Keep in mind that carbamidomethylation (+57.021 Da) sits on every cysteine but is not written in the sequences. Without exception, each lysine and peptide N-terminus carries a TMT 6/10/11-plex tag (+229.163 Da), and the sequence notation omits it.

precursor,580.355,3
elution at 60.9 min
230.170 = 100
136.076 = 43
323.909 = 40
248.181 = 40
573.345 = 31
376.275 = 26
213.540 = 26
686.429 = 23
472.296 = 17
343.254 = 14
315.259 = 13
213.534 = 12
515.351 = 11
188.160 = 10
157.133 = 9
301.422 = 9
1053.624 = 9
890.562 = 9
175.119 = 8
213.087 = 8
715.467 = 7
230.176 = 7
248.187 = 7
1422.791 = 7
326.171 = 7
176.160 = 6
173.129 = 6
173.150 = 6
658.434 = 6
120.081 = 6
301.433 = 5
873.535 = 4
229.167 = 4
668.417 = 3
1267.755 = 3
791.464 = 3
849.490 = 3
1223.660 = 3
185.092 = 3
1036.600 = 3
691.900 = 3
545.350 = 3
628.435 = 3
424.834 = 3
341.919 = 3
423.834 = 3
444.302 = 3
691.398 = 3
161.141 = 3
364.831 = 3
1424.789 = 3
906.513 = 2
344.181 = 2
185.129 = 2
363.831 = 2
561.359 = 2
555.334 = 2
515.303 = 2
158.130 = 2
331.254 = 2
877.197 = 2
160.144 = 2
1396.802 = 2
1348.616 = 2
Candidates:
  LETLYGTSIRK (0.99)
Modifications: only the fixed ones; Share of listed intensity explained: 57%; Backbone bonds with an ion: 7 of 10; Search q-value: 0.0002; Source protein: General receptor for phosphoinositides 1-associated scaffold protein (Tamalin, Q9JJA9); Protein positions: 183-193; Species: Mus musculus; Neutral mass: 1738.043 Da; Stretches of unproven order: T7-R10
Marked peaks:
230.170 = 100 [cleaved tag]
136.076 = 43 [Y immonium]
323.909 = 40 [unknown]
248.181 = 40 [unknown]
573.345 = 31 [b3+]
376.275 = 26 [y1+]
213.540 = 26 [unknown]
686.429 = 23 [b4+]
472.296 = 17 [b2+]
343.254 = 14 [b1+]
315.259 = 13 [a1+]
213.534 = 12 [unknown]
515.351 = 11 [y2-NH3+]
188.160 = 10 [unknown]
157.133 = 9 [unknown]
301.422 = 9 [unknown]
1053.624 = 9 [y7+]
890.562 = 9 [y6+]
175.119 = 8 [unknown]
213.087 = 8 [unknown]
715.467 = 7 [y4-NH3+]
230.176 = 7 [unknown]
248.187 = 7 [unknown]
1422.791 = 7 [unknown]
326.171 = 7 [internal-ETL-H2O]
176.160 = 6 [unknown]
173.129 = 6 [unknown]
173.150 = 6 [unknown]
658.434 = 6 [a4+]
120.081 = 6 [unknown]
301.433 = 5 [unknown]
873.535 = 4 [y6-NH3+]
229.167 = 4 [unknown]
668.417 = 3 [b4-H2O+]
1267.755 = 3 [y9+]
791.464 = 3 [unknown]
849.490 = 3 [b5+]
1223.660 = 3 [unknown]
185.092 = 3 [unknown]
1036.600 = 3 [y7-NH3+]
691.900 = 3 [unknown]
545.350 = 3 [a3+]
628.435 = 3 [y3-NH3+]
424.834 = 3 [unknown]
341.919 = 3 [unknown]
423.834 = 3 [unknown]
444.302 = 3 [a2+]
691.398 = 3 [unknown]
161.141 = 3 [unknown]
364.831 = 3 [unknown]
1424.789 = 3 [unknown]
906.513 = 2 [b6+]
344.181 = 2 [internal-ETL]
185.129 = 2 [unknown]
363.831 = 2 [unknown]
561.359 = 2 [unknown]
555.334 = 2 [b3-H2O+]
515.303 = 2 [unknown]
158.130 = 2 [unknown]
331.254 = 2 [unknown]
877.197 = 2 [unknown]
160.144 = 2 [unknown]
1396.802 = 2 [y10+]
1348.616 = 2 [unknown]

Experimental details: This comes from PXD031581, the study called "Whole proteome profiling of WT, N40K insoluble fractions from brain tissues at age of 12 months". The sample was obtained from Mus musculus. The sample was digested using trypsin. Fragmentation was carried out by HCD, with Q Exactive HF as the instrument.